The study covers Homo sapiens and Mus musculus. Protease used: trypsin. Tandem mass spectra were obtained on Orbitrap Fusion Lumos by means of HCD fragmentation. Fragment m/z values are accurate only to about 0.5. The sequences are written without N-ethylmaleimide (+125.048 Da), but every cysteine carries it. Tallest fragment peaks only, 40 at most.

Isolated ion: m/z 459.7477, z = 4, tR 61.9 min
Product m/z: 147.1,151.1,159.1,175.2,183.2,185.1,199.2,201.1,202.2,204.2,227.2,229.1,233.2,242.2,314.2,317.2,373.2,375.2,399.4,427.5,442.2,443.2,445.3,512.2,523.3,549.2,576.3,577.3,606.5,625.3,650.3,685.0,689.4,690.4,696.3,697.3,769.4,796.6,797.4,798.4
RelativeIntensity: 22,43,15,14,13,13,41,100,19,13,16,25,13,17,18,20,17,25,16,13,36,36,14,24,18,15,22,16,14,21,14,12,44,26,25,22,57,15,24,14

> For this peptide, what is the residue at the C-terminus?
That is lysine (K).

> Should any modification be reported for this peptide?
None.

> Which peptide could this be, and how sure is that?
ILQINKDDVTALHCK
Posterior probability: 0.99
Could also be: none

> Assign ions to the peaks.
147.1 -> y1 | 199.2 -> a2 | 227.2 -> b2 | 375.2 -> y2 | 399.4 -> y6²⁺ | 512.2 -> y3 | 606.5 -> b11²⁺ | 625.3 -> y4 | 685.0 -> y11²⁺ | 696.3 -> y5 | 796.6 -> y13-H2O²⁺ | 797.4 -> y6 | 798.4 -> y6 isotope

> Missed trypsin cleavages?
The enzyme failed to cut after K6, giving a count of 1.

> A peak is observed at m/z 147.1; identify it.
Ion y1 is the peak at m/z 147.1: the last residue (K), charge 1+.

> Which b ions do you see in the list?
b2 and b11.

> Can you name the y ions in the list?
y1, y2, y3, y4, y5, y6 and y11.